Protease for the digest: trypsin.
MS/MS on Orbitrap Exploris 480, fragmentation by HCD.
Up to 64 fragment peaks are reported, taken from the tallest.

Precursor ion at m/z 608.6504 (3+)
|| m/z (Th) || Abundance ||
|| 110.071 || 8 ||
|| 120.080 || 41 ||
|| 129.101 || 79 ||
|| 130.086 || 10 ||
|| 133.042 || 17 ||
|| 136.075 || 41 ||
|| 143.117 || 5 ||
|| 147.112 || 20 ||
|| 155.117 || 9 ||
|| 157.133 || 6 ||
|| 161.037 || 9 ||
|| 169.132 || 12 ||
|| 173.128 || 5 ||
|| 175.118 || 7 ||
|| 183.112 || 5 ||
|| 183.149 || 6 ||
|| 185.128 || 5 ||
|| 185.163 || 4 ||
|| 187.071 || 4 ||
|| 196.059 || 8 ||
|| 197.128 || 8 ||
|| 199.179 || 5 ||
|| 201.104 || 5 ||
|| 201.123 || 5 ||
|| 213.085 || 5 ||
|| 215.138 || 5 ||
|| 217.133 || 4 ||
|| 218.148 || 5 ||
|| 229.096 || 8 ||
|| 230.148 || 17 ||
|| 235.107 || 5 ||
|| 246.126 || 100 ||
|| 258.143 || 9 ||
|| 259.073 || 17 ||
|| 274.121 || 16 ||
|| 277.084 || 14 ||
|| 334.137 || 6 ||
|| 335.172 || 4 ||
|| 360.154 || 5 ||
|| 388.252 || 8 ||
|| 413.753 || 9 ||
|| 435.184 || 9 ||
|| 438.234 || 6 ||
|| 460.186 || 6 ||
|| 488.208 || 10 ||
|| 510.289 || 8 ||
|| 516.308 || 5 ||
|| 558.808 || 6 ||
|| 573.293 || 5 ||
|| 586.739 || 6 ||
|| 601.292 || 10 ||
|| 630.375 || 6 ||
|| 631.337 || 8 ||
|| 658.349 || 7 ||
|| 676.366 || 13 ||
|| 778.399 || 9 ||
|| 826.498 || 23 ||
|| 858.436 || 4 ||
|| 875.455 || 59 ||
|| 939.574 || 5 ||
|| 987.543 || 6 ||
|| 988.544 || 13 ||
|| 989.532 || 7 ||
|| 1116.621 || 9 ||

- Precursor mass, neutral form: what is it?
  Subtract 1.00728 from the m/z and multiply the result by 3: 1822.929 Da.

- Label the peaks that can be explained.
  m/z 147.11: y1
m/z 388.25: y3
m/z 516.31: y4
m/z 631.34: y5
m/z 778.40: y6
m/z 875.46: y7
m/z 438.23: y7 2+
m/z 988.54: y8
m/z 1116.62: y9
m/z 274.12: b2
m/z 460.19: b4
m/z 129.10: y1-H2O
m/z 130.09: y1-NH3
m/z 258.14: y2-NH3
m/z 858.44: y7-NH3
m/z 133.04: a1
m/z 246.13: a2
m/z 157.13: internal IA-CO
m/z 185.13: internal IA
m/z 187.07: internal AD
m/z 230.15: internal TK
m/z 334.14: internal ADF
m/z 360.15: internal PFD
m/z 435.18: internal ADFT
m/z 488.21: internal PFDQ
m/z 601.29: internal PFDQL
m/z 120.08: F immonium

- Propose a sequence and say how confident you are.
  C(cam)IADFTKIPFDQLQK
Est. probability: 99%

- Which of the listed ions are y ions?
  y1, y3, y4, y5, y6, y7, y8 and y9.

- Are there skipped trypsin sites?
  Missed cleavages: 1; C-terminal to K7.